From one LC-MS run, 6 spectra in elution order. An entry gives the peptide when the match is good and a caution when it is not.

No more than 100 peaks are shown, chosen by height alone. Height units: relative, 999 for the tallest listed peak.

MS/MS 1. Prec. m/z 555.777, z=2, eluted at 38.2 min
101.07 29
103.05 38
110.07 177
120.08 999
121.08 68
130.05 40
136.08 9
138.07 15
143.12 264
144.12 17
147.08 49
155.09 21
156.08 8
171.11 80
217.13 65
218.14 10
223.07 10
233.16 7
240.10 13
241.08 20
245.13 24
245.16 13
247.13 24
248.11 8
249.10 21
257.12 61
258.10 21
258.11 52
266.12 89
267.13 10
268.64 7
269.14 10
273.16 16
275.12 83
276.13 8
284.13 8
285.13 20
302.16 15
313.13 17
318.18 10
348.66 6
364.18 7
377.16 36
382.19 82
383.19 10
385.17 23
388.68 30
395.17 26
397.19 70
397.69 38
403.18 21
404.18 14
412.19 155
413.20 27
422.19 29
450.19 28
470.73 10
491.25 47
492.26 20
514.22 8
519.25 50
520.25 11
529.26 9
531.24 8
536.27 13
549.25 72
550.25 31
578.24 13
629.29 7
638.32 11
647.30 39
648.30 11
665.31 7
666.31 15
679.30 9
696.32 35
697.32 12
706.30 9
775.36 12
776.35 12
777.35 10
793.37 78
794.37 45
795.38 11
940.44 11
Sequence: GLFPFHHQQ
ID confidence: 0.99
Modifications: none | Protein match: Histidine-rich glycoprotein (Hrg, Q9ESB3) | Neutral mass: 1109.539 Da | Termini: one end was not made by the enzyme
Annotated peaks: y1 at 147.08, y3 at 412.19, y4 at 549.25, y5 at 696.32, y5++ at 348.66, y6 at 793.37, y6++ at 397.19, y7 at 940.44, y7++ at 470.73, b2 at 171.11, b3 at 318.18, y1-NH3 at 130.05, y2-H2O at 257.12, y2-NH3 at 258.11, y3-NH3 at 395.17, y4-H2O at 531.24, y5-NH3 at 679.30, y6-NH3 at 776.35, y6-NH3++ at 388.68, a2 at 143.12, FP-CO internal at 217.13, FP internal at 245.13, HH-CO internal at 247.13, HQ internal at 266.12, HH internal at 275.12, FH internal at 285.13, PFH internal at 382.19, HHQ internal at 403.18, FHH internal at 422.19, PFHH internal at 519.25, FPFH internal at 529.26, FHHQ internal at 550.25, PFHHQ internal at 647.30, Q immonium at 101.07, H immonium at 110.07, F immonium at 120.08, F immonium iso1 at 121.08, a2 iso1 at 144.12, FP-CO internal iso1 at 218.14, HQ internal iso1 at 267.13, HH internal iso1 at 276.13, PFH internal iso1 at 383.19, y6++ iso1 at 397.69, y3 iso1 at 413.20, PFHH internal iso1 at 520.25, PFHHQ internal iso1 at 648.30, y5 iso1 at 697.32, y6-NH3 iso1 at 777.35, y6 iso1 at 794.37, y6 iso2 at 795.38

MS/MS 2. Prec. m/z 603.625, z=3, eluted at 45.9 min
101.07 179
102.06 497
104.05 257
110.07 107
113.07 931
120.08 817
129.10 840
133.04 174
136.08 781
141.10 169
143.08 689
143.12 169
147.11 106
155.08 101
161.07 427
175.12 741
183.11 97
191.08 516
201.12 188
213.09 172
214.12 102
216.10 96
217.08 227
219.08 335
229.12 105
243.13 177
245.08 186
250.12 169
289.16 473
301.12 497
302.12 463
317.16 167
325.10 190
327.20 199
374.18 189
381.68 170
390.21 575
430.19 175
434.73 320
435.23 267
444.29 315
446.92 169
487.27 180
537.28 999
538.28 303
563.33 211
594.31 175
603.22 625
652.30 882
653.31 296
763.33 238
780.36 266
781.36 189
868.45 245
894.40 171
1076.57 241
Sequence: (+57.02)-MKGLIDEANQDFTNR
ID confidence: 0.70
Neutral mass: 1807.853 Da
Annotated peaks: y1 at 175.12, y2 at 289.16, y3 at 390.21, y4 at 537.28, y5 at 652.30, y6 at 780.36, y7 at 894.40, b2 at 317.16, b3 at 374.18, b4 at 487.27, y6-NH3 at 763.33, y6-H2O++ at 381.68, a1 at 161.07, Q immonium at 101.07, E immonium at 102.06, M immonium at 104.05, F immonium at 120.08, y4 iso1 at 538.28, y5 iso1 at 653.31, y6 iso1 at 781.36

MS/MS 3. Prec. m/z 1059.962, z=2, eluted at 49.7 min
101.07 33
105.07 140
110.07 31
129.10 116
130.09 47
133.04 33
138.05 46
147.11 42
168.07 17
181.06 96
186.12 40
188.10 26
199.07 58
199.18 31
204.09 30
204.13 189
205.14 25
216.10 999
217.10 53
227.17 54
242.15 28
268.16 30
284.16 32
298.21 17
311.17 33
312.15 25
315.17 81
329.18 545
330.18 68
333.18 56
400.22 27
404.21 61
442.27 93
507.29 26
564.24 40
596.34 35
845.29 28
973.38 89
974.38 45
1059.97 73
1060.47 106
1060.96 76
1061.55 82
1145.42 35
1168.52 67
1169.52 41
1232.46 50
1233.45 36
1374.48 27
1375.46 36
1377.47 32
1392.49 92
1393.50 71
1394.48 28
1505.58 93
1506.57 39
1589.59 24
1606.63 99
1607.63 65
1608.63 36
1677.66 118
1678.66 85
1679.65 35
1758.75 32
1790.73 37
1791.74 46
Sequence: SQLLATLC(+57.02)SGDVC(+57.02)QC(+57.02)AEGK plus a sodium ion in place of a proton (+21.982 Da), site not determined
ID confidence: 0.90
Neutral mass: 2117.909 Da
Annotated peaks: y1 at 147.11, y2 at 204.13, y3 at 333.18, y4 at 404.21, y5 at 564.24, y10 at 1145.42, y11 at 1232.46, y12 at 1392.49, y13 at 1505.58, y14 at 1606.63, y15 at 1677.66, b2 at 216.10, b3 at 329.18, b4 at 442.27, b11 at 1168.52, y1-H2O at 129.10, y1-NH3 at 130.09, y2-H2O at 186.12, y3-H2O at 315.17, y12-H2O at 1374.48, y12-NH3 at 1375.46, y14-NH3 at 1589.59, b2-NH3 at 199.07, b3-H2O at 311.17, b3-NH3 at 312.15, b6-H2O at 596.34, a2 at 188.10, prec++ at 1059.97, LL-CO internal at 199.18, LL internal at 227.17, QL internal at 242.15, LLA internal at 298.21, Q immonium at 101.07, C(cam) immonium at 133.04, y2 iso1 at 205.14, b2 iso1 at 217.10, b3 iso1 at 330.18, prec++ iso1 at 1060.47, prec++ iso2 at 1060.96, b11 iso1 at 1169.52, y11 iso1 at 1233.45, y12 iso1 at 1393.50, y13 iso1 at 1506.57, y14 iso1 at 1607.63, y14 iso2 at 1608.63, y15 iso1 at 1678.66, y15 iso2 at 1679.65

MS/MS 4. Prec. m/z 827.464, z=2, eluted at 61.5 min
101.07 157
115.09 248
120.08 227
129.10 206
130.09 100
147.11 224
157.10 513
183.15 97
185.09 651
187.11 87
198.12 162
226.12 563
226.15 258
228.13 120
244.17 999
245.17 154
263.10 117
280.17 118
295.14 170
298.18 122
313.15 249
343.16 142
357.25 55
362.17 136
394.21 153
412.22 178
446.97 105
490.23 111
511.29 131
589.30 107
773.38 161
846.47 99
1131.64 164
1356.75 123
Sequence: SPLPQSVVFDVQIPK
ID confidence: 0.99
Modifications: none | Protein match: Inter-alpha-trypsin inhibitor heavy chain H2 (Itih2, Q61703) | Neutral mass: 1652.913 Da | Termini: one end was not made by the enzyme
Annotated peaks: y1 at 147.11, y2 at 244.17, y3 at 357.25, y7 at 846.47, y10 at 1131.64, y12 at 1356.75, b2 at 185.09, b3 at 298.18, y1-H2O at 129.10, y1-NH3 at 130.09, y2-H2O at 226.15, b3-H2O at 280.17, a2 at 157.10, SV internal at 187.11, PQ-CO internal at 198.12, PQ internal at 226.12, VQ internal at 228.13, FD internal at 263.10, PQS-H2O internal at 295.14, PQS internal at 313.15, DVQ internal at 343.16, VFD internal at 362.17, PQSV internal at 412.22, FDVQ internal at 490.23, PQSVV internal at 511.29, Q immonium at 101.07, F immonium at 120.08, y2 iso1 at 245.17

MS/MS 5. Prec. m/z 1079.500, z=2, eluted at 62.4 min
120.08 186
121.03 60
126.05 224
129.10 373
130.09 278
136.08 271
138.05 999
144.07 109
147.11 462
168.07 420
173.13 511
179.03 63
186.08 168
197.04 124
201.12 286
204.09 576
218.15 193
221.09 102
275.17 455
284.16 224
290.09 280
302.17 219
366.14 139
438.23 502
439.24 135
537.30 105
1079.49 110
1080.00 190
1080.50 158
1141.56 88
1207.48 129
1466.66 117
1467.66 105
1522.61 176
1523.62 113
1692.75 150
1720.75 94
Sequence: SLTFNESYQDVSEVVYGAK with a sodium ion in place of a proton (+21.982 Da); the site is not settled
ID confidence: 0.90
Protein match: Antithrombin-III (Serpinc1, P32261) | Neutral mass: 2156.985 Da
Annotated peaks: y1 at 147.11, y2 at 218.15, y3 at 275.17, y4 at 438.23, y5 at 537.30, b2 at 201.12, b3 at 302.17, b10 at 1207.48, b13 at 1522.61, b15 at 1720.75, y1-H2O at 129.10, y1-NH3 at 130.09, y15-NH3 at 1692.75, b3-H2O at 284.16, a2 at 173.13, prec++ at 1079.49, YG internal at 221.09, F immonium at 120.08, Y immonium at 136.08, y4 iso1 at 439.24, prec++ iso1 at 1080.00, b13 iso1 at 1523.62

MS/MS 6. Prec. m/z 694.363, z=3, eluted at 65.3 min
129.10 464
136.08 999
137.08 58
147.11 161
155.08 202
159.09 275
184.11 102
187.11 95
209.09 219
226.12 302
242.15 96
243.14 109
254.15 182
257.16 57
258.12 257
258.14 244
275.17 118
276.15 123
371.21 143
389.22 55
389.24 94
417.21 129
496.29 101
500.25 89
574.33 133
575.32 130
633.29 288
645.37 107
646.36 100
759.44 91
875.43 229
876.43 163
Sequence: NKPGVYTDVANYLAWIQ(+0.98)K
ID confidence: 0.85
Modifications: deamidation on Q17 | Protein match: Coagulation factor XII (F12, Q80YC5) | Neutral mass: 2080.067 Da
Annotated peaks: y1 at 147.11, y2 at 276.15, y3 at 389.24, y4 at 575.32, y5 at 646.36, y6 at 759.44, b2 at 243.14, b5 at 496.29, b8 at 875.43, y1-H2O at 129.10, y2-H2O at 258.14, b2-NH3 at 226.12, PG internal at 155.08, PGV internal at 254.15, AW internal at 258.12, LAW internal at 371.21, PGVY internal at 417.21, AWIQ(+0.98) internal at 500.25, PGVYTD internal at 633.29, Y immonium at 136.08, W immonium at 159.09, Y immonium iso1 at 137.08, b8 iso1 at 876.43

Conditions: The sample was taken from Mus musculus. The study used heparin affinity proteomics to identify heparin-binding proteins in pancreas and plasma of normal mice and mice with caerulein-induced acute pancreatitis. This dataset covers the heparin-bound fraction of plasma from normal mice and mice with acute pancreatitis. Conditions of this sample: strain: CD1; material: plasma; extract: heparin-bound fraction; health: normal pancreas. Digestion protease: trypsin. For these measurements the instrument was Q Exactive.